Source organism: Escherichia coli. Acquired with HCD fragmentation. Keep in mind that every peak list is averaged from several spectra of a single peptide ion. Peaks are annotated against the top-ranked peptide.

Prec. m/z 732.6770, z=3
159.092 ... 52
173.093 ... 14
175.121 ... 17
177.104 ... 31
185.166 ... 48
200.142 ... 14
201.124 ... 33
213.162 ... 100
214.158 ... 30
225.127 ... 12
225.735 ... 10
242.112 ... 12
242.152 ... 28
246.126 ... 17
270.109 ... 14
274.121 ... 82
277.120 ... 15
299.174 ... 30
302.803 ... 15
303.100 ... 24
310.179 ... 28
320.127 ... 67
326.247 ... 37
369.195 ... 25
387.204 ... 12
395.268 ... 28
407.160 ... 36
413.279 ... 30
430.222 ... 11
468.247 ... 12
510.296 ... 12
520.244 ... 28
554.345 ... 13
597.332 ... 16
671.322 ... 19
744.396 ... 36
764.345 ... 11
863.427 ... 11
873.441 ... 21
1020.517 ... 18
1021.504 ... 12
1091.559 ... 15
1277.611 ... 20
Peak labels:
310.18  y2 +YK
510.30  y4 +SI
597.33  y5 +S
744.40  y6 +F
873.44  y7 +E
1020.52  y8 +F
1091.56  y9 +A
242.15  b2 +[+57.0215]-LA
299.17  b3 +G
430.22  b4 +M
671.32  b7-H2O
214.16  a2
1021.50  y8 13C
Peptide candidates:
- [+57.0215]-LAGMTGTADTEAFEFSSIYK (confidence 95%)
- LAGM[+57.0215]TGTADTEAFEFSSIYK (confidence 5%)
Localization is not certain.
Theoretical neutral mass: 2195.0093 Da
Intensity explained: 25%
Backbone bonds with an ion: 10 of 19
Protein match: Protein translocase subunit SecA (secA, P10408)